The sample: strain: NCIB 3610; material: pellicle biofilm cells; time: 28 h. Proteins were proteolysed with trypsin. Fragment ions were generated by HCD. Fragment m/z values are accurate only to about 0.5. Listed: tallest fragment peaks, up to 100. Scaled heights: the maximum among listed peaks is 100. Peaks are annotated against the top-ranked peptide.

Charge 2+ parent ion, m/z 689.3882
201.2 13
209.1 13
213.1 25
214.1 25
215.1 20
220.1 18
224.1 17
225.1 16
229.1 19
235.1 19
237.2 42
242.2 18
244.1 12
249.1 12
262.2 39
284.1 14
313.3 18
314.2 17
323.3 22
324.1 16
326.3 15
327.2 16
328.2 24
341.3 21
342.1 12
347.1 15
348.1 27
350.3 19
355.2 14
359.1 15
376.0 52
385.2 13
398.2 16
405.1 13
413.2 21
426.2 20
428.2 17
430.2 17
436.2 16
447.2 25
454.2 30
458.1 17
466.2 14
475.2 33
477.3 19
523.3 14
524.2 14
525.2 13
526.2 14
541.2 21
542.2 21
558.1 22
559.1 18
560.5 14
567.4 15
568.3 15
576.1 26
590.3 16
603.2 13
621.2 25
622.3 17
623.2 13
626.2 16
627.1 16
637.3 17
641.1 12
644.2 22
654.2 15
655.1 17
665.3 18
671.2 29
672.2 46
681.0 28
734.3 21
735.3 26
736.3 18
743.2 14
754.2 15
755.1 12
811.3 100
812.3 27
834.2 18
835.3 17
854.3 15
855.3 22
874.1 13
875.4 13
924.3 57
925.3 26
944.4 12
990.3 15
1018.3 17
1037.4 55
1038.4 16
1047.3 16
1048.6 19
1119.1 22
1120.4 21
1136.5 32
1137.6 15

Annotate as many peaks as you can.
477.3 = y4, 754.2 = y7, 811.3 = y8, 924.3 = y9, 1037.4 = y10, 1136.5 = y11, 242.2 = b2, 454.2 = b4, 567.4 = b5, 224.1 = b2-H2O, 436.2 = b4-H2O, 313.3 = a3, 341.3 = b3 or b7++, 812.3 = y8 iso1, 925.3 = y9 iso1, 1038.4 = y10 iso1, 1137.6 = y11 iso1

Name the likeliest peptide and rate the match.
KLVLIGGGYGNMR
Confidence: secure, 99%

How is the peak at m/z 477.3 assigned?
m/z 477.3 is y4: the last 4 residues (GNMR), charge 1+.

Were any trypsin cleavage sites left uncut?
1 missed, following K1.